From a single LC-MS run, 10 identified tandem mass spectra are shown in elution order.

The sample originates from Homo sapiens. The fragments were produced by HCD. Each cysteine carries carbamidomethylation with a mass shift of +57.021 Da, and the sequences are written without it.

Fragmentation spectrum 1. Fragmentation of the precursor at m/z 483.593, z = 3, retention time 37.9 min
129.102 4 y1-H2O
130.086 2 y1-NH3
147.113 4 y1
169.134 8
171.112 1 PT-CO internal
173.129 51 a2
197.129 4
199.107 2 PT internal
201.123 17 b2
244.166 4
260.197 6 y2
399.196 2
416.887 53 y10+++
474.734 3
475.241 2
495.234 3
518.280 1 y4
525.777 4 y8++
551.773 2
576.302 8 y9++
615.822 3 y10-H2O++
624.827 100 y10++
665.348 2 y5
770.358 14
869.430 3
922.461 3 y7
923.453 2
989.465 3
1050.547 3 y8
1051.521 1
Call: SLPTKEQFEELK (prob. 99%)

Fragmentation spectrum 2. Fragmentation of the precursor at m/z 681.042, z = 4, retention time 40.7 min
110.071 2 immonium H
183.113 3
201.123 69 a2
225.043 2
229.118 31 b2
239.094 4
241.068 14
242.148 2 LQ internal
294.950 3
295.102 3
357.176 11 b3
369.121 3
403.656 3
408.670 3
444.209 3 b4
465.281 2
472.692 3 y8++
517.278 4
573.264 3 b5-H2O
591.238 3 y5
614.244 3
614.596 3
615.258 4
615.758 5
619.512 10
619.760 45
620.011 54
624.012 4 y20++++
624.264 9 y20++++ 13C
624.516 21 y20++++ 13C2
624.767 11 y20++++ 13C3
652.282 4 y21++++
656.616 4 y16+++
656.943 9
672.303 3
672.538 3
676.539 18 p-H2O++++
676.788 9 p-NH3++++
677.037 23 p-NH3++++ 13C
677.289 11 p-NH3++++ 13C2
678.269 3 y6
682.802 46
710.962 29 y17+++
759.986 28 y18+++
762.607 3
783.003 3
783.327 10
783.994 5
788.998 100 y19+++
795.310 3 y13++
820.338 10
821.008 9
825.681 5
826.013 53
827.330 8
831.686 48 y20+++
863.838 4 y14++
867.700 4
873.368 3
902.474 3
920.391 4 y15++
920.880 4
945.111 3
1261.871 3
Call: DLQSFYQLHSHYEEEHSGEDRD (prob. 99%)

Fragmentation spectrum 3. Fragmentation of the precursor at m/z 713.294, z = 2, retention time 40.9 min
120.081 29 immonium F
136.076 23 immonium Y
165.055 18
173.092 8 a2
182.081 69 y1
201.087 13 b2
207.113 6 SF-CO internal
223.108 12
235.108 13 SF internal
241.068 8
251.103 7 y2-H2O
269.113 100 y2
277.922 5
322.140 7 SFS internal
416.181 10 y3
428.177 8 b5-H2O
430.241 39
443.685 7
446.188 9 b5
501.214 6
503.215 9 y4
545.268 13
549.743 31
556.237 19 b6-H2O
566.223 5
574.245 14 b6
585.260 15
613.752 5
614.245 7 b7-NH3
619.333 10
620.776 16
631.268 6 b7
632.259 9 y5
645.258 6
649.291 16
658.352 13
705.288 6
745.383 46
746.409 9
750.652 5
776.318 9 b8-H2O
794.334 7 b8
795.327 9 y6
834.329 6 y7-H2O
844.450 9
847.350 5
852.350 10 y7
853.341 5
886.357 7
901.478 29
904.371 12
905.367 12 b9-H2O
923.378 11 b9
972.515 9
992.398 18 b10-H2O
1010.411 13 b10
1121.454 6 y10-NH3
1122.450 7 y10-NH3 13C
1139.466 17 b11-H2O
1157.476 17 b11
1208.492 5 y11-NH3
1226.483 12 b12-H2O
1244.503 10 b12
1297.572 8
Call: AESGTQGYESFSY (prob. 99%)

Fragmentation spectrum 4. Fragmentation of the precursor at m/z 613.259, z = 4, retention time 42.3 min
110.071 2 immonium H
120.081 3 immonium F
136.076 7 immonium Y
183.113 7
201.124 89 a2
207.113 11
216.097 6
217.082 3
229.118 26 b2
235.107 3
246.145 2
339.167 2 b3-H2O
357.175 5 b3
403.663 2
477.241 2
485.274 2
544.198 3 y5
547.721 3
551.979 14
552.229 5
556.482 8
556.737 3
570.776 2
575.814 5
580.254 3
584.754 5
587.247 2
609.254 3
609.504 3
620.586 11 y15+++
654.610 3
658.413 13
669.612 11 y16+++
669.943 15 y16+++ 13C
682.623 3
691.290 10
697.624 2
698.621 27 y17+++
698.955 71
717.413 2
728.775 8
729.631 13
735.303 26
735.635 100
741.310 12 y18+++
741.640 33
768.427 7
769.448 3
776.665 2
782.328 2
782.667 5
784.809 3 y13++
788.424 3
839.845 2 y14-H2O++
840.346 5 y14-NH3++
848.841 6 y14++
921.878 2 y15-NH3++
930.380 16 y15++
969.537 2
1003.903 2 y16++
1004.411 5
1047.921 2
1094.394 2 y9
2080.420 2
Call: DLQSFYQLHSHYEEEHSGED (prob. 90%)

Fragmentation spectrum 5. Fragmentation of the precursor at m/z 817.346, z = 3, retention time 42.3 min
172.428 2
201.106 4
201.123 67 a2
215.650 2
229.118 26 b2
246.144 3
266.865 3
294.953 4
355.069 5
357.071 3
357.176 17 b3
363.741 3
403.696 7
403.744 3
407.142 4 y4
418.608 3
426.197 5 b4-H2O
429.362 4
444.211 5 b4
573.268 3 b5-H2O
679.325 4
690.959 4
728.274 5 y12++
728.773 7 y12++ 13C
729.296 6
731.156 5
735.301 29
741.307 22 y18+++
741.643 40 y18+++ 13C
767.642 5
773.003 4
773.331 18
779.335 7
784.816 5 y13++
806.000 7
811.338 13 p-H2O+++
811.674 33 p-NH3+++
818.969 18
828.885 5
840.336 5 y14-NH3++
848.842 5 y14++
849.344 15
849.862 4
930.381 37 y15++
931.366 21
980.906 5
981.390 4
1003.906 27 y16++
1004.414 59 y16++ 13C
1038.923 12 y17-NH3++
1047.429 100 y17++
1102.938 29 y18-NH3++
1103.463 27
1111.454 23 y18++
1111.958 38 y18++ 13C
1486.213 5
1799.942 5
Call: DLQSFYQLHSHYEEEHSGED (prob. 90%)

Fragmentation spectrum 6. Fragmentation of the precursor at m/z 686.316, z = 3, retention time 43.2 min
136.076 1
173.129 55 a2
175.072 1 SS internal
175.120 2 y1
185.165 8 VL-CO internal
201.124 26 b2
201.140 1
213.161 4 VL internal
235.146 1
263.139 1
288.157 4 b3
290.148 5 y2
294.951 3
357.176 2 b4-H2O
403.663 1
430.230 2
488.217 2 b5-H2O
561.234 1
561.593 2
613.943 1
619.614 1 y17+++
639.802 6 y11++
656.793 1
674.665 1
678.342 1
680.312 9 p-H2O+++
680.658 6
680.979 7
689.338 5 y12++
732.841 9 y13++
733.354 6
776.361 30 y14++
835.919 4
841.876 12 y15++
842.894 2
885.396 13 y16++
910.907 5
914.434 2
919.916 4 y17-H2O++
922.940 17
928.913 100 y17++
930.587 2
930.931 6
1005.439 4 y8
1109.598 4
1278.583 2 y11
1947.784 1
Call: SISSMSSVSSVLDEKDDDR (prob. 99%)

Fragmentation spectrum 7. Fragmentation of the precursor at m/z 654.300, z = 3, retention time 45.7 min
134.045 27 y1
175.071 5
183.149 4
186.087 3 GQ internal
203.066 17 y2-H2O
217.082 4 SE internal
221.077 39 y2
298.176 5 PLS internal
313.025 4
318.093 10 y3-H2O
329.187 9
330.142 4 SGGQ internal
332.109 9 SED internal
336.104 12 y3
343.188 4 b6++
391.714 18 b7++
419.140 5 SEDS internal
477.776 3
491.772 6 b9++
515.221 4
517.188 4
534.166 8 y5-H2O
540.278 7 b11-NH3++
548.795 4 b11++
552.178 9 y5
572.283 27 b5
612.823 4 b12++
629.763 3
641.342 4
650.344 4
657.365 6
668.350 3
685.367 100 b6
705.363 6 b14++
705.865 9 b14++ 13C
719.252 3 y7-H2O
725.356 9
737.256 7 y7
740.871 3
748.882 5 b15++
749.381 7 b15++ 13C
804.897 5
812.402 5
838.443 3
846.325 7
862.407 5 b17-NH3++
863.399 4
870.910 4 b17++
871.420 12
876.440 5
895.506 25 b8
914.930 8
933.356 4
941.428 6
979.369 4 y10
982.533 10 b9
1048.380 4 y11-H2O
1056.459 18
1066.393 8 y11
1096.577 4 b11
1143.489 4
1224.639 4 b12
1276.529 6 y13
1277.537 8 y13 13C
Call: KAEGWLPLSGGQGQSEDSD (prob. 99%)

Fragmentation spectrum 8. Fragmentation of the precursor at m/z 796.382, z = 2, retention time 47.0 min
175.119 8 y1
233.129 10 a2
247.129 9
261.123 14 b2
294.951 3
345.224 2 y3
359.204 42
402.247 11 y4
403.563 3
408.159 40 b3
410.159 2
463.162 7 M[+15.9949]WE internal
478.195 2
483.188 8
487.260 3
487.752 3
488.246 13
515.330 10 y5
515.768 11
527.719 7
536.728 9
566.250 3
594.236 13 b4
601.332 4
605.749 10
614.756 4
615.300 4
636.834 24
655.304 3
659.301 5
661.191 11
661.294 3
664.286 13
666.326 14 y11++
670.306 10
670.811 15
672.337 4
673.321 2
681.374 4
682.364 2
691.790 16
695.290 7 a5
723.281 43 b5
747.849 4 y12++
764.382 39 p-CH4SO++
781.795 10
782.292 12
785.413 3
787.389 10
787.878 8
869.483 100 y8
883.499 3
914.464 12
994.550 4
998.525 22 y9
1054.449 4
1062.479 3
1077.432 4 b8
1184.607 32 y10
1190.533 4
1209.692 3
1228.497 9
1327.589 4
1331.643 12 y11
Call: PYM[+15.9949]WEPQELGAVR (prob. 99%)

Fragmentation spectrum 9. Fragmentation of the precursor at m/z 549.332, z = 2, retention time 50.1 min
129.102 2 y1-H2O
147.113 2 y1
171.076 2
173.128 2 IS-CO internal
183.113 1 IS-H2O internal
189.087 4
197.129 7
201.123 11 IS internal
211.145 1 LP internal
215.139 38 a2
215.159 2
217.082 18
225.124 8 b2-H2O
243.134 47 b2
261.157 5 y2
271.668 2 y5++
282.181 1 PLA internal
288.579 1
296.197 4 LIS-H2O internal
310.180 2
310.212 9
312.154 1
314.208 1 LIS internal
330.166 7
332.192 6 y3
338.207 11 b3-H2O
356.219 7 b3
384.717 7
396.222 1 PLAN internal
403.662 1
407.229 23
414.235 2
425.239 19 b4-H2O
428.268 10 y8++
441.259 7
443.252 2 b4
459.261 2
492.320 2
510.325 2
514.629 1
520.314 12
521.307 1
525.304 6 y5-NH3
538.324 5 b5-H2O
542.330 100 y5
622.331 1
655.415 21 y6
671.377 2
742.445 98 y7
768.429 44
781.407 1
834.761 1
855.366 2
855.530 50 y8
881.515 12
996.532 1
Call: ELISLPLANK (prob. 99%)

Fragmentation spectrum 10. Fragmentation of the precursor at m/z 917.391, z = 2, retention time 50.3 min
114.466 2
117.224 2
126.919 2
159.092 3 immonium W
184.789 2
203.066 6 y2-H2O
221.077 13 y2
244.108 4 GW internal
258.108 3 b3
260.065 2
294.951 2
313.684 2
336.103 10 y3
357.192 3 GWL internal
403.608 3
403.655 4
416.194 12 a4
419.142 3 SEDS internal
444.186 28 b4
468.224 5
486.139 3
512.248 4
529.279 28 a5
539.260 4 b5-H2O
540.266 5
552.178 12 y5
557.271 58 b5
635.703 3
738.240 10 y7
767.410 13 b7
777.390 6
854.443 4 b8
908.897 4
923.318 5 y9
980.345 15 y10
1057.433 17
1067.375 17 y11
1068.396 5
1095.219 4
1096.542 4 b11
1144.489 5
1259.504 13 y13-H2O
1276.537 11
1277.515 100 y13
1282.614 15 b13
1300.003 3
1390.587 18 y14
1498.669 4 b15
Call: AEGWLPLSGGQGQ[+0.9840]SEDSD (prob. 99%)